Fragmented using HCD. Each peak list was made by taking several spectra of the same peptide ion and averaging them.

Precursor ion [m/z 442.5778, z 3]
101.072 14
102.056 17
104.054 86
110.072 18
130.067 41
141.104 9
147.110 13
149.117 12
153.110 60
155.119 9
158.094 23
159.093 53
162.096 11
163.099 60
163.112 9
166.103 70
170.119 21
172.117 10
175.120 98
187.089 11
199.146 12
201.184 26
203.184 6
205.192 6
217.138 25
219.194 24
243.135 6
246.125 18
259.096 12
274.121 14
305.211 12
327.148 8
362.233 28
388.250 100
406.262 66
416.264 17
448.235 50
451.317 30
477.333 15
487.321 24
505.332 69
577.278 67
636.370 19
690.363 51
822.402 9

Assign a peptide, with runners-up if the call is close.
(+304.21)-TVMLESWR (confident)

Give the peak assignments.
175.120 (y1) | 448.235 (y3) | 577.278 (y4) | 690.363 (y5) | 406.262 (b1) | 505.332 (b2) | 636.370 (b3) | 158.094 (y1-NH3) | 487.321 (b2-H2O) | 477.333 (a2) | 243.135 (int(LE)) | 246.125 (int(SW-CO)) | 274.121 (int(SW)) | 102.056 (imm. E) | 104.054 (imm. M) | 159.093 (imm. W) | 305.211 (tag ion)

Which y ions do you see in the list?
y1, y3, y4 and y5.

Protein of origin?
NADH-quinone oxidoreductase subunit G (nuoG, P33602), residues 643 to 650.

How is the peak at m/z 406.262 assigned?
m/z 406.262 is identified as b1, representing the first residue (T), charge 1+.